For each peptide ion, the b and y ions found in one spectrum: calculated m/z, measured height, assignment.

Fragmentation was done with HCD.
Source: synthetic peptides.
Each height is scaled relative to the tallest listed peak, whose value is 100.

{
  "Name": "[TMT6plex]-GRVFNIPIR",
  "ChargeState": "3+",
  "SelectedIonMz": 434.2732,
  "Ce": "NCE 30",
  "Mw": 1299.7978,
  "mz_values": [175.119,458.782,385.256,402.240,507.308,563.850,507.814,222.150,612.383,498.340,193.132,759.451,858.520,288.203,916.557,803.473,345.218,249.674,271.684,287.192,689.430],
  "intensity_values": [100.0,85.0,81.0,64.0,54.0,41.0,29.0,23.0,18.0,17.0,11.0,11.0,7.0,6.0,6.0,4.0,3.0,2.0,2.0,2.0,1.0],
  "ion": ["y1","b6(2+)","y3","b5(2+)","b7(2+)","b8(2+)","y8(2+)","b2(2+)","y5","y4","y3(2+)","y6","y7","y2","b6","b5","b4(2+)","y4(2+)","b3(2+)","b1","b4"]
}

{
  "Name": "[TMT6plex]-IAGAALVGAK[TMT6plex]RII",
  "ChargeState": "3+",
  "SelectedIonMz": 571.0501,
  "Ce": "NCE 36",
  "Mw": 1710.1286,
  "mz_values": [613.387,684.948,726.471],
  "intensity_values": [100.0,100.0,50.0],
  "ion": ["b5","y12(2+)","b6"]
}

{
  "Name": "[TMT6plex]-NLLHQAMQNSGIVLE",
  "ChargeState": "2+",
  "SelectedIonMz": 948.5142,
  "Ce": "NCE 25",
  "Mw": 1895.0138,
  "mz_values": [768.911,818.446,712.369,874.988,683.859,640.343,583.321,707.440,1037.576,570.381,835.499,906.536,1165.635,261.145,1279.678,360.213,457.297,519.292,859.452,1326.647,1366.710,1536.815,617.350,731.393,1423.731],
  "intensity_values": [100.0,98.0,57.0,32.0,11.0,10.0,7.0,7.0,7.0,6.0,6.0,6.0,5.0,3.0,3.0,2.0,2.0,2.0,2.0,2.0,2.0,2.0,1.0,1.0,1.0],
  "ion": ["b12(2+)","b13(2+)","b11(2+)","b14(2+)","b10(2+)","b9(2+)","b8(2+)","b4","b7","b3","b5","b6","b8","y2","b9","y3","b2","b7(2+)","y8","y12","b10","b12","y6","y7","b11"]
}

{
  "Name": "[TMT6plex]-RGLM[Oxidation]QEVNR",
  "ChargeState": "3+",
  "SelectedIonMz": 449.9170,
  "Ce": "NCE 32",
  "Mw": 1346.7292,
  "mz_values": [175.119,517.273,645.331,388.230,480.760,587.316,289.162,530.295,416.239,352.210,193.639,222.150],
  "intensity_values": [100.0,100.0,96.7,83.5,71.4,40.6,26.4,22.0,15.4,14.3,11.0,7.7],
  "ion": ["y1","y4","y5","y3","b6(2+)","b8(2+)","y2","b7(2+)","b5(2+)","b4(2+)","b1(2+)","b2(2+)"]
}

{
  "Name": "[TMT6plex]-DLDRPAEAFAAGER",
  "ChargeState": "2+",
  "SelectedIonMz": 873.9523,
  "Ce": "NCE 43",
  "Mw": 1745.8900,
  "mz_values": [175.119,345.197,573.308,1018.495,721.363,587.802,701.857,458.281,622.827,658.346,361.183,432.220,722.375,513.775,503.257,549.293,921.442,650.326,850.405,729.409,693.864,1026.542,304.162,1572.786,786.896,1244.647,1315.684,1386.721,509.751,645.315,897.499,1174.596],
  "intensity_values": [100.0,75.0,68.0,64.0,36.0,35.0,27.0,18.0,17.0,17.0,15.0,15.0,14.0,13.0,12.0,11.0,11.0,10.0,10.0,9.0,7.0,7.0,6.0,5.0,4.0,4.0,3.0,3.0,2.0,2.0,2.0,2.0],
  "ion": ["y1","b1","b3","y10","y7","y11(2+)","y13(2+)","b2","b9(2+)","b10(2+)","y3","y4","b12(2+)","b7(2+)","y5","b8(2+)","y9","y6","y8","b4","b11(2+)","b7","y2","b13","b13(2+)","b9","b10","b11","y10(2+)","y12(2+)","b6","y11"]
}

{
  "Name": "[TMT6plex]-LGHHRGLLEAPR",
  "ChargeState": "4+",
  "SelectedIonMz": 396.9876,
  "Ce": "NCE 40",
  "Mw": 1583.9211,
  "mz_values": [175.119,400.276,272.172,343.209,472.251,343.254,537.335,444.262,415.751,500.804,277.503,296.510,755.441,524.804,585.336,674.394,136.589,456.275,337.700,557.346,269.171,621.844,698.420,334.205,593.334],
  "intensity_values": [100.0,70.0,54.0,49.0,40.0,34.0,31.0,30.0,22.0,19.0,17.0,9.0,9.0,8.0,8.0,8.0,7.0,6.0,5.0,5.0,4.0,3.0,3.0,2.0,2.0],
  "ion": ["y1","b2","y2","y3","y4","b1","b3","b6(2+)","b5(2+)","b7(2+)","b5(3+)","b6(3+)","y7","y9(2+)","y5","b4","y2(2+)","y8(2+)","b4(2+)","b8(2+)","b3(2+)","y11(2+)","y6","b7(3+)","y10(2+)"]
}

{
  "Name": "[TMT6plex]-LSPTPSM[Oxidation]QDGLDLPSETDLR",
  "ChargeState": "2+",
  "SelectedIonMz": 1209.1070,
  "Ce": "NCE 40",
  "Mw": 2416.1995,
  "mz_values": [288.203,930.489,343.254,430.286,1215.622,175.119,628.387,817.405,504.278,1045.516,812.472,403.230,1330.649,720.352,527.339,633.320,1158.600,1458.707],
  "intensity_values": [100.0,66.0,47.0,42.0,27.0,25.0,22.0,22.0,9.0,6.0,5.0,4.0,4.0,3.0,2.0,2.0,2.0,2.0],
  "ion": ["y2","y8","b1","b2","y11","y1","b4","y7","y4","y9","b6","y3","y12","y6","b3","y5","y10","y13"]
}

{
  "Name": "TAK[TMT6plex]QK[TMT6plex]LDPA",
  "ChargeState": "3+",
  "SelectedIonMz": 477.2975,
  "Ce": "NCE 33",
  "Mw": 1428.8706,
  "mz_values": [622.392,187.108,508.337,564.879,173.092,302.135,530.350,629.400,265.679],
  "intensity_values": [100.0,52.0,26.0,18.0,8.0,7.0,6.0,4.0,2.0],
  "ion": ["b7(2+)","y2","b5(2+)","b6(2+)","b2","y3","b3","y7(2+)","b3(2+)"]
}

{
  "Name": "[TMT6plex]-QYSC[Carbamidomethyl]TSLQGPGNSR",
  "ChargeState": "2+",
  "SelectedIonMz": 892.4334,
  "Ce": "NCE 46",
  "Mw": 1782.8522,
  "mz_values": [358.229,175.119,521.292,608.324,587.290,768.355,956.435,530.268,869.402,262.151,915.464,715.348,828.432,1069.519,1263.575,376.194,433.215,1016.512,1176.543,1197.577,1426.638],
  "intensity_values": [100.0,45.0,34.0,27.0,21.0,21.0,18.0,15.0,15.0,14.0,8.0,6.0,6.0,4.0,4.0,3.0,3.0,3.0,2.0,2.0,2.0],
  "ion": ["b1","y1","b2","b3","y6","b4","b6","y5","b5","y2","y9","y7","y8","b7","y12","y3","y4","y10","y11","b8","y13"]
}

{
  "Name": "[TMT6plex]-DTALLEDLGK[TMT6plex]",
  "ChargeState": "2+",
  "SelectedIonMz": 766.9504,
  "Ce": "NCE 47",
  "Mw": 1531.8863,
  "mz_values": [517.282,345.197,446.245,630.366,546.381,433.297,987.520,376.276,743.450,661.408,790.451,872.493,903.535,1016.619],
  "intensity_values": [100.0,78.0,71.0,57.0,26.0,25.0,20.0,17.0,15.0,9.0,7.0,6.0,4.0,1.0],
  "ion": ["b3","b1","b2","b4","y3","y2","b7","y1","b5","y4","y5","b6","y6","y7"]
}

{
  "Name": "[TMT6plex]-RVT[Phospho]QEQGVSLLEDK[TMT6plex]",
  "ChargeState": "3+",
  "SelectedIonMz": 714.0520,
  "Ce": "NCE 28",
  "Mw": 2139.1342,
  "mz_values": [620.345,733.429,376.276,604.305,491.303,933.545,526.260,462.231,704.363,554.771,760.905,647.821,846.513,825.427,1089.635,333.681,666.354,882.940,1217.694,367.218,193.639],
  "intensity_values": [100.0,55.0,54.0,54.0,35.0,34.0,30.0,24.0,24.0,23.0,21.0,20.0,17.0,11.0,10.0,8.0,4.0,4.0,4.0,3.0,2.0],
  "ion": ["y3","y4","y1","b8(2+)","y2","y6","b6(2+)","b5(2+)","b10(2+)","b7(2+)","b11(2+)","b9(2+)","y5","b12(2+)","y8","b3(2+)","b3","b13(2+)","y9","y4(2+)","b1(2+)"]
}

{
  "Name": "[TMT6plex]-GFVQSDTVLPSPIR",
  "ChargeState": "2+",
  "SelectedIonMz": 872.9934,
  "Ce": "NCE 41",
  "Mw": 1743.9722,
  "mz_values": [434.260,287.192,175.119,533.328,882.541,863.446,569.341,661.387,964.494,385.256,1063.562,682.425,1084.600,748.419,781.493,1176.646,1212.658,472.288,997.568,1311.727,1458.795],
  "intensity_values": [100.0,79.0,71.0,56.0,53.0,52.0,39.0,35.0,32.0,25.0,16.0,13.0,10.0,8.0,8.0,7.0,7.0,5.0,5.0,5.0,2.0],
  "ion": ["b2","b1","y1","b3","y8","b6","y5","b4","b7","y3","b8","y6","y10","b5","y7","b9","y11","y4","y9","y12","y13"]
}

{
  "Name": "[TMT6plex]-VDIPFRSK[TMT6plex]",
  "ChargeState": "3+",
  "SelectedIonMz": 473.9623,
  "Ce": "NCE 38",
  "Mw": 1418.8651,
  "mz_values": [488.811,444.266,557.350,463.308,432.269,376.276,329.239,479.290,546.324,310.208,801.471,863.530,383.742,522.806,654.402,1091.641],
  "intensity_values": [100.0,97.0,34.0,31.0,15.0,12.0,9.0,7.0,6.0,2.0,2.0,2.0,1.0,1.0,1.0,1.0],
  "ion": ["y6(2+)","b2","b3","y2","y5(2+)","y1","b1","b6(2+)","y7(2+)","y3(2+)","b5","y5","y4(2+)","b7(2+)","b4","y7"]
}

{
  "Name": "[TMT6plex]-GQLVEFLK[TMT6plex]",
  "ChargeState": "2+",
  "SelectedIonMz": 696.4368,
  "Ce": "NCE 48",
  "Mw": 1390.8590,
  "mz_values": [415.250,287.192,528.334,376.276,627.403,756.445,489.360,636.428,765.471,903.514],
  "intensity_values": [100.0,53.0,46.0,19.0,19.0,14.0,7.0,4.0,2.0,1.0],
  "ion": ["b2","b1","b3","y1","b4","b5","y2","y3","y4","b6"]
}